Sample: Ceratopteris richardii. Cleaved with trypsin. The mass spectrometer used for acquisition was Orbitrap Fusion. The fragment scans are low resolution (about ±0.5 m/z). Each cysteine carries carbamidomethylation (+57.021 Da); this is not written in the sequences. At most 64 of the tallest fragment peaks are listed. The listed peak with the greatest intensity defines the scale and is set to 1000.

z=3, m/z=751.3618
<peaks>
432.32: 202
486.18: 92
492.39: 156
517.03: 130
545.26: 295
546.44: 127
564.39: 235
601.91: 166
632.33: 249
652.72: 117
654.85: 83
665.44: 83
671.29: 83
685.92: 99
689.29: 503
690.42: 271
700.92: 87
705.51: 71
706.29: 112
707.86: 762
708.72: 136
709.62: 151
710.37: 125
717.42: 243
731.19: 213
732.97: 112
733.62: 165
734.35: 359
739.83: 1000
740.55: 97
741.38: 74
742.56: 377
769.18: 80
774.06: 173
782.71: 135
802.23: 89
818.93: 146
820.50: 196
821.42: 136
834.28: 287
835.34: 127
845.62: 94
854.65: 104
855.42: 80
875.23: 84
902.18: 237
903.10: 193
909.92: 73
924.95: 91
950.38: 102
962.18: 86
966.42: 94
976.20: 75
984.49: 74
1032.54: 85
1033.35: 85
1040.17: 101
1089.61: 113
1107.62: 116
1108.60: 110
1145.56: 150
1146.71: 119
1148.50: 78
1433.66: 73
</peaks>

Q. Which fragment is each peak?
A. 432.32 y3; 486.18 b5; 517.03 b10++; 545.26 y4; 546.44 y4 13C; 564.39 b11-H2O++; 601.91 b12++ or y11-H2O++; 632.33 y5; 671.29 y6-H2O; 689.29 y6; 690.42 y6 13C; 706.29 b7; 707.86 b14-H2O++; 774.06 y14++; 782.71 b15++; 820.50 y7; 834.28 b8; 835.34 b8 13C; 845.62 b17-H2O++; 854.65 b17++; 1032.54 b10; 1107.62 y10; 1145.56 b11; 1146.71 b11 13C

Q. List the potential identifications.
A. {"MPSAVGYQPTLGTEMGSLQER": "very strong"}

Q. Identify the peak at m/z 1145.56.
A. The identity of the m/z 1145.56 peak is b11: the first 11 residues (MPSAVGYQPTL), charge 1+.

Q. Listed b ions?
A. b5, b7, b8, b10, b11, b15 and b17.

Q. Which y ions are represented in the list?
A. y3, y4, y5, y6, y7, y10 and y14.